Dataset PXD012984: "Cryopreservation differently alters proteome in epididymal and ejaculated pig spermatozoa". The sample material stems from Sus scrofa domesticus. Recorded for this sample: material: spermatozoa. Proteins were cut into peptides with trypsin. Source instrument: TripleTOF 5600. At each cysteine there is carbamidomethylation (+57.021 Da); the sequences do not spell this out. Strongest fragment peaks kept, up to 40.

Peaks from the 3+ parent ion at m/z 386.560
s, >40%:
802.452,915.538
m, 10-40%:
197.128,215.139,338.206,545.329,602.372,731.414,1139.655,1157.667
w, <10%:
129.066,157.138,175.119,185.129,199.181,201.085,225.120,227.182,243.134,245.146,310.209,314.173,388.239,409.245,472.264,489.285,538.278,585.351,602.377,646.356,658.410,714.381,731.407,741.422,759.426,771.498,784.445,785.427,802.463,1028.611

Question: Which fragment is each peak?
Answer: 175.119: y1 +R, 388.239: y3 +GR, 489.285: y4 +T, 245.146: y4++, 602.372: y5 +L, 731.414: y6 +E, 802.452: y7 +A, 915.538: y8 +L, 1028.611: y9 +I, 243.134: b2 +EI, 472.264: y4-NH3, 585.351: y5-NH3, 714.381: y6-NH3, 784.445: y7-H2O, 785.427: y7-NH3, 225.120: b2-H2O, 338.206: b3-H2O, 409.245: b4-H2O, 538.278: b5-H2O, 215.139: a2, 1157.667: precursor, 185.129: int(LA), 201.085: int(AE)

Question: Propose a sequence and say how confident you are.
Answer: EILAELTGRR
Confidence: near certain, 99%
Competing matches: none in contention

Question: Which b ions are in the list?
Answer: b2.

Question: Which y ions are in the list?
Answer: y1, y3, y4, y5, y6, y7, y8 and y9.

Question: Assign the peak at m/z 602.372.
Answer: m/z 602.372 is y5: the last 5 residues (LTGRR), charge 1+.

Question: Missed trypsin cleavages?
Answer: The sequence shows 1: after R9.